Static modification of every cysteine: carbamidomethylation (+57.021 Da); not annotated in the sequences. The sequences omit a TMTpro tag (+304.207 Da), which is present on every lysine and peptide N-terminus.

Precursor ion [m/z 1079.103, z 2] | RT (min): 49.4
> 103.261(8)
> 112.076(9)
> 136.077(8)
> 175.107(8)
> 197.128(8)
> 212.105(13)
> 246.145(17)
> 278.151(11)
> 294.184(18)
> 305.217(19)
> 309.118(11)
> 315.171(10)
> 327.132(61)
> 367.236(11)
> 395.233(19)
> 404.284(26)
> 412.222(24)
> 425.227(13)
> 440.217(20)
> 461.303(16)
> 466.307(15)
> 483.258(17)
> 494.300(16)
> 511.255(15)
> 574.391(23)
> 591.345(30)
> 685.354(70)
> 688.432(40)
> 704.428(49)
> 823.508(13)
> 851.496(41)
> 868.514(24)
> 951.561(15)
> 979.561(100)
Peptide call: VAVSDSESVSLSGSPK
Confidence in the match: 60%
Could also be: another sequence or form, probability 40%
Neutral mass: 2156.191 Da
Matched peaks:
- tag ion, 305.217
- b1+, 404.284
- b3+, 574.391
- y7+, 979.561

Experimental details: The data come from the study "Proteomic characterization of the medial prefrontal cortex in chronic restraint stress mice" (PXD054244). The origin of the sample is Mus musculus. Sample details: material: medial prefrontal cortex. The proteins had been digested by trypsin. Mass spectrometer used: Orbitrap Fusion Lumos.